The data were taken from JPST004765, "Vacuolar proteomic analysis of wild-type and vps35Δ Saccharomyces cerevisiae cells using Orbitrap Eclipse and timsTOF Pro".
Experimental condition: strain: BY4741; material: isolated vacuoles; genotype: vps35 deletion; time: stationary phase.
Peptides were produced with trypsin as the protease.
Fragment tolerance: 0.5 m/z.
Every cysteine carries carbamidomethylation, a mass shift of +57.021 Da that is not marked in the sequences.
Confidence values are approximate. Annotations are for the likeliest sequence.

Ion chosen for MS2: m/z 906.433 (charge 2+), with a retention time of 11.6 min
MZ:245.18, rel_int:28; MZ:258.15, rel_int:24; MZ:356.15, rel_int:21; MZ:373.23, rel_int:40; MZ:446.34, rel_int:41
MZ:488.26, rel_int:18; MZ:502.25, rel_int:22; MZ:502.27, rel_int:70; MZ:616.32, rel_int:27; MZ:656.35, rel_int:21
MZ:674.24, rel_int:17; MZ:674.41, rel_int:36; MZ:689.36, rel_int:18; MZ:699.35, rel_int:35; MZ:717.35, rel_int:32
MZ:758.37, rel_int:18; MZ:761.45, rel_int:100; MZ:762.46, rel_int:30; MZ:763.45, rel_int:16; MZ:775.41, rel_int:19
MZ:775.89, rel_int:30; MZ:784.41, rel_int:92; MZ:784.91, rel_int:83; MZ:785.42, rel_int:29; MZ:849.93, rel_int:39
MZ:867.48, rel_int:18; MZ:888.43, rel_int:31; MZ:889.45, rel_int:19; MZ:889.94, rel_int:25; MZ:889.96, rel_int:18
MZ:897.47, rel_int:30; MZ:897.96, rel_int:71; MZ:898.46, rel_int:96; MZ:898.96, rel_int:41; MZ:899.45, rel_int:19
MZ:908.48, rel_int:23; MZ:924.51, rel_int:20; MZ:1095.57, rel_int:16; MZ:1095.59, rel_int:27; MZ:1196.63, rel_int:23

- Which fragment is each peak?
  446.34 is y4; 674.41 is y6 +NN; 761.45 is y7 +S; 924.51 is y8 +Y; 1095.59 is y10 +GN; 1196.63 is y11 +T; 784.41 is y14 2+ +QEN; 849.93 is y15 2+ +M; 245.18 is b2 +IM; 373.23 is b3 +Q; 502.27 is b4 +E; 616.32 is b5 +N; 717.35 is b6 +T; 888.43 is b8 +GN; 775.41 is y14-H2O 2+; 356.15 is b3-NH3; 699.35 is b6-H2O; 689.36 is a6; 897.47 is p-H2O 2+; 762.46 is y7 M+1; 889.45 is b8 M+1

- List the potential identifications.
  IMQENTGNYSNNSVIK (0.99)

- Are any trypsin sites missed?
  None were missed.

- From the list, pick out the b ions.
  b2, b3, b4, b5, b6 and b8.

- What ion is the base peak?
  Assignment for m/z 761.45: y7, i.e. the last 7 residues (SNNSVIK), charge 1+.

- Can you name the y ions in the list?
  y4, y6, y7, y8, y10, y11, y14 and y15.